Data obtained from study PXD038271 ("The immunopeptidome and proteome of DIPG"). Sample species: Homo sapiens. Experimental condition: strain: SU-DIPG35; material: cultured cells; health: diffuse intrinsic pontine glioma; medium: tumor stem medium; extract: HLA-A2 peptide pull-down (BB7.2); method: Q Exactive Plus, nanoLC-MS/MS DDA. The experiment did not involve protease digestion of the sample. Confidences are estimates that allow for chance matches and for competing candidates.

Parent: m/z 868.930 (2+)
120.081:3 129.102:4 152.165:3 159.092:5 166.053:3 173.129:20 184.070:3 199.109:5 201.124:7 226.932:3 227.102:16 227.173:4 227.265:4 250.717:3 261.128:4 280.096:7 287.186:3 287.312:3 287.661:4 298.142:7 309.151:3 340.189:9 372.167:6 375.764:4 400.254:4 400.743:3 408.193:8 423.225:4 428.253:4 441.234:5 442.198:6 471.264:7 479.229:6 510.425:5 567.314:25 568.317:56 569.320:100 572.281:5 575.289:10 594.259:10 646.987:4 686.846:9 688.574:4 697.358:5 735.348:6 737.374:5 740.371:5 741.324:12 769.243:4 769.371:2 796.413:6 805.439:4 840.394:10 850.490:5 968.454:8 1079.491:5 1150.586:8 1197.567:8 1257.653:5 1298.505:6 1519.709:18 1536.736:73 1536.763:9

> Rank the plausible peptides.
TVPELTQQVFDAKNM[+15.9949]
Match confidence: 99%

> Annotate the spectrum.
1536.736 y13+, 173.129 a2+, 1519.709 y13-NH3+, 741.324 y6+, 840.394 y7+, 594.259 y5+, 340.189 internal PEL, 408.193 y3+, 1197.567 y10+, 968.454 y8+, 201.124 b2+, 280.096 y2+, 479.229 y4+, 1079.491 y9-NH3+, 441.234 internal PELT, 697.358 internal PELTQQ, 120.081 imm. F, 166.053 y1+

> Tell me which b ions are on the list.
b2.

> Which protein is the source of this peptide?
Tubulin beta chain (TUBB, P07437), residues 285 to 299.

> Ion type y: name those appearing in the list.
y1, y2, y3, y4, y5, y6, y7, y8, y10 and y13.